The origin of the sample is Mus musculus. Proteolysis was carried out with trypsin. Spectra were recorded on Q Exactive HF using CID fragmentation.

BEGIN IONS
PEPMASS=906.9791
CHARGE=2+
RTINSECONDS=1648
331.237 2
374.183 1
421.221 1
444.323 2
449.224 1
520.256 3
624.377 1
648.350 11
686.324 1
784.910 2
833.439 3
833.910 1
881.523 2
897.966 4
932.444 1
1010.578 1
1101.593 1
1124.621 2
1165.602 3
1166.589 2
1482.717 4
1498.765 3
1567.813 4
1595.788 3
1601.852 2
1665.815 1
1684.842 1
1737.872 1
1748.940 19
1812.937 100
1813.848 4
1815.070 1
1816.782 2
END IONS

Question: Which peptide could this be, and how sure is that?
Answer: FPGFAKPGM(ox)EQYLLAK
Confidence: very strong
Other contenders: none close

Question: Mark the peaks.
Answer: y3 (331.237) | a4 (421.221) | y4 (444.323) | b4 (449.224) | b5 (520.256) | b6 (648.350) | y14++ (784.910) | y15++ (833.439) | b15++ (833.910) | prec-H2O++ (897.966) | b9-NH3 (932.444) | y10-CH4SO (1101.593) | y10 (1165.602) | b13 (1482.717) | b14 (1595.788) | prec (1812.937)

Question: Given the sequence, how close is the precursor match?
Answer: Calculation gives m/z 906.9713, hence an error of +8.6 ppm.

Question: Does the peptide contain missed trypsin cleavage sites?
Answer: No.

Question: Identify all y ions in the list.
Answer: y3, y4, y10, y14 and y15.

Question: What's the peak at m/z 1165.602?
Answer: Ion y10 is the peak at m/z 1165.602: the last 10 residues (PGMEQYLLAK), charge 1+.